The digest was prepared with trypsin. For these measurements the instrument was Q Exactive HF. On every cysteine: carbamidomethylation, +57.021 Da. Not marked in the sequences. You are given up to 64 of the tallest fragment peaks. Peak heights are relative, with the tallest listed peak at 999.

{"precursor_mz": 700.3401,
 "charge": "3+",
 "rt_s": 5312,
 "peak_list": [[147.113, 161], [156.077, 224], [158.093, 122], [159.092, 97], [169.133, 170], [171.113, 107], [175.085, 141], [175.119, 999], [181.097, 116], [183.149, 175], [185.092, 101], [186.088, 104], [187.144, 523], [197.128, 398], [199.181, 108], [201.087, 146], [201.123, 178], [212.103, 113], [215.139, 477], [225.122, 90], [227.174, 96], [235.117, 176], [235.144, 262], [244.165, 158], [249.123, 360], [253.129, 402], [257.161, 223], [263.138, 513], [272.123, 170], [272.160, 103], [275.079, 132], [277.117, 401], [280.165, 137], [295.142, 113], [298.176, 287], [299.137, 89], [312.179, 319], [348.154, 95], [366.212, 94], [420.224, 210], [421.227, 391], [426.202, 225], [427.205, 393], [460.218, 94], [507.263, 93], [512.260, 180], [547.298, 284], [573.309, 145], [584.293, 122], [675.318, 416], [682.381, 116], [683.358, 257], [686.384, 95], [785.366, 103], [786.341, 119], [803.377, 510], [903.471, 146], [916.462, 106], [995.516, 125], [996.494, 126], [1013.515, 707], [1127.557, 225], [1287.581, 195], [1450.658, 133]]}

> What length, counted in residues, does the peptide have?
17 residues long.

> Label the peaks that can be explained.
175.119: y1 +R, 312.179: y2 +H, 512.260: y4 +AE, 675.318: y5 +Y, 803.377: y6 +Q, 916.462: y7 +I, 1013.515: y8 +P, 507.263: y8^2, 1127.557: y9 +N, 1287.581: y10 +C, 1450.658: y11 +Y, 215.139: b2 +IT, 158.093: y1-17, 785.366: y6-18, 786.341: y6-17, 995.516: y8-18, 996.494: y8-17, 197.128: b2-18, 298.176: b3-18, 187.144: a2, 171.113: internal IG, 201.087: internal AE, 212.103: internal NP, 272.160: internal TIG, 275.079: internal CN

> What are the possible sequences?
ITTIGYYCNPIQYAEHR (very high)

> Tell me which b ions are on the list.
b2.

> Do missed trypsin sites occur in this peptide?
None present.

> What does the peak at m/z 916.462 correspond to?
Assignment for m/z 916.462: y7, i.e. the last 7 residues (IQYAEHR), charge 1+.